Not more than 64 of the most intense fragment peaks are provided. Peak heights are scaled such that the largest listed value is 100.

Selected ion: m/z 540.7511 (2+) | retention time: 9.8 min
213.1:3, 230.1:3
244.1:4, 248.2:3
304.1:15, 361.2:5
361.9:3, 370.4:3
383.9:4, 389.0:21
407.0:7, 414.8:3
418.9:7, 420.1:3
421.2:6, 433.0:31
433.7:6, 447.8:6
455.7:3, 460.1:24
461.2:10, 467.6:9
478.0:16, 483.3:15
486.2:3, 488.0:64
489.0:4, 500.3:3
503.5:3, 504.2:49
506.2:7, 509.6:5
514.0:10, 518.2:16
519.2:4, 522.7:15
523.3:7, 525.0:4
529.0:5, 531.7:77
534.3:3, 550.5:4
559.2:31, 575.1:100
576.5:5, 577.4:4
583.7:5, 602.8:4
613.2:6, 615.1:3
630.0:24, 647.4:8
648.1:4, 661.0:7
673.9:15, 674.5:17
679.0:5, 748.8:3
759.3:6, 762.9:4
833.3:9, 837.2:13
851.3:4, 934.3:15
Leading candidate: ENYVAAEER, probability 99%
Monoisotopic mass: 1079.4884 Da | Bonds covered: 6 of 8 | Residues whose order the peaks leave open: E1-N2, E8-R9
Annotated peaks:
304.1 y2
433.0 y3
504.2 y4
575.1 y5
837.2 y7
244.1 b2
407.0 b3
506.2 b4
648.1 b6
934.3 y8-NH3
389.0 b3-H2O
488.0 b4-H2O
559.2 b5-H2O
630.0 b6-H2O
759.3 b7-H2O
531.7 p-H2O++

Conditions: The proteins had been digested by trypsin. Fragment spectra were generated by CID and measured on Orbitrap Fusion Lumos. Fragment tolerance: 0.5 m/z.